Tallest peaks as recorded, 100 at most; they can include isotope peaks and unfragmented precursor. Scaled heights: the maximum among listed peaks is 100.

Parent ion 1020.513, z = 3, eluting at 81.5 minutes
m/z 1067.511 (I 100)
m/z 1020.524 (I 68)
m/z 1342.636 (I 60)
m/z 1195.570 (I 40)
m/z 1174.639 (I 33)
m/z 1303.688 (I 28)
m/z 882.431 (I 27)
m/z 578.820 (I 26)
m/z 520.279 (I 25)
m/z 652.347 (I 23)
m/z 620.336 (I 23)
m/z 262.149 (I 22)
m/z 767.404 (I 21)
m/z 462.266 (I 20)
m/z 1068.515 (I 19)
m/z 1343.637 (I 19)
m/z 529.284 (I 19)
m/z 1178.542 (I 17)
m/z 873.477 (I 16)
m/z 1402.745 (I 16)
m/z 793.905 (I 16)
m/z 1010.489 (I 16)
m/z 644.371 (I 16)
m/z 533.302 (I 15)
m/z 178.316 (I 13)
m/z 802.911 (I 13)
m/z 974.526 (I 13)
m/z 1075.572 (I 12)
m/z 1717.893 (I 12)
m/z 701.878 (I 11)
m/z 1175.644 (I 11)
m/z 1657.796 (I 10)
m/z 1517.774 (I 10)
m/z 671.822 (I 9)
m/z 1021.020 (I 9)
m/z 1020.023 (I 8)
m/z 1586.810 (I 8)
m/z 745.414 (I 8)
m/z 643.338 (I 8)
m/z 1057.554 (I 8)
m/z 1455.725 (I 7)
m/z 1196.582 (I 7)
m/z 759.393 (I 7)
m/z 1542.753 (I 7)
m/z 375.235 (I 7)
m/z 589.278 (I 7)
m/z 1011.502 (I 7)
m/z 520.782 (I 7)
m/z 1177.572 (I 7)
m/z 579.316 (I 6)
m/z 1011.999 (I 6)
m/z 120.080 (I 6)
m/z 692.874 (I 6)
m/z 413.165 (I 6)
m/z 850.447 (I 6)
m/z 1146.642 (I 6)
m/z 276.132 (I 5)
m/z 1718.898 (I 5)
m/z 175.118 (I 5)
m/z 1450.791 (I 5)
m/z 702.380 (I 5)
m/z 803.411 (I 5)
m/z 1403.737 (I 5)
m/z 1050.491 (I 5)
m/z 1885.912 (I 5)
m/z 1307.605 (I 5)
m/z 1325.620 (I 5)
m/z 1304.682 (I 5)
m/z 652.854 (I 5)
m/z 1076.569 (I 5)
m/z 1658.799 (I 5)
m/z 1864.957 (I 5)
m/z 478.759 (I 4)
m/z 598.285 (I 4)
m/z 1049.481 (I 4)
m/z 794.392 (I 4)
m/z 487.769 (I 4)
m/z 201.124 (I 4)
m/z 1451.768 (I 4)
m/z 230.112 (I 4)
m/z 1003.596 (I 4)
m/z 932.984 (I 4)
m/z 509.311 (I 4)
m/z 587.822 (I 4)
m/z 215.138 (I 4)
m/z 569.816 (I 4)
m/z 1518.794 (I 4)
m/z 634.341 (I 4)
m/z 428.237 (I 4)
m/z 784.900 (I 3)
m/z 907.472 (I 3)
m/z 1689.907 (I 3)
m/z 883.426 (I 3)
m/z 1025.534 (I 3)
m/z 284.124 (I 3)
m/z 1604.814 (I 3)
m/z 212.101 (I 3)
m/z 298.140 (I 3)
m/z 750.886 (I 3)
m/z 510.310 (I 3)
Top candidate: RTLSSVTQTTVEVDSLFQGQDFSASISR
Assignment confidence: very high
Modifications: none; Molecular formula: C130H211N37O48; Matched intensity: 82%; Bonds covered: 22 of 27; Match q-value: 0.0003
Matched peaks: 120.080 (imm F); 175.118 (y1); 201.124 (LS internal); 212.101 (TQ-H2O internal); 215.138 (TL internal); 230.112 (TQ internal); 262.149 (y2); 276.132 (FQ internal); 375.235 (y3); 428.237 (b8-H2O++); 462.266 (y4); 478.759 (b9-H2O++); 487.769 (b9++); 529.284 (b10-H2O++); 533.302 (y5); 578.820 (b11-H2O++); 579.316 (b11-H2O++ isotope); 587.822 (b11++); 589.278 (y11-H2O++); 598.285 (y11++); 620.336 (y6); 643.338 (b12-H2O++); 644.371 (b6); 652.347 (b12++); 652.854 (b12++ isotope); 671.822 (y12++); 692.874 (b13-H2O++); 701.878 (b13++); 702.380 (b13++ isotope); 745.414 (b7); 750.886 (b14-NH3++); 759.393 (b14++); 767.404 (y7); 793.905 (b15-H2O++); 794.392 (b15-NH3++); 802.911 (b15++); 803.411 (b15++ isotope); 850.447 (b16-H2O++); 873.477 (b8); 882.431 (y8); 932.984 (b17++); 974.526 (b9); 1010.489 (y9); 1025.534 (b19++); 1050.491 (y10-NH3); 1057.554 (b10-H2O); 1067.511 (y10); 1068.515 (y10 isotope); 1075.572 (b10); 1076.569 (b10 isotope); 1146.642 (a11); 1174.639 (b11); 1175.644 (b11 isotope); 1177.572 (y11-H2O); 1178.542 (y11-NH3); 1195.570 (y11); 1196.582 (y11 isotope); 1303.688 (b12); 1304.682 (b12 isotope); 1325.620 (y12-NH3); 1342.636 (y12); 1343.637 (y12 isotope); 1402.745 (b13); 1403.737 (b13 isotope); 1455.725 (y13); 1517.774 (b14); 1542.753 (y14); 1586.810 (b15-H2O); 1604.814 (b15); 1657.796 (y15); 1658.799 (y15 isotope); 1689.907 (a16); 1717.893 (b16); 1718.898 (b16 isotope); 1864.957 (b17); 1885.912 (y17)

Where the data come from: Species in the dataset: Yarrowia lipolytica and Rhodotorula toruloides. The sample: strain: IFO0880; material: cells; method: label-free data-dependent acquisition, Orbitrap Fusion Lumos. The peptides come from proteins digested with trypsin. The peptide ions were fragmented by HCD.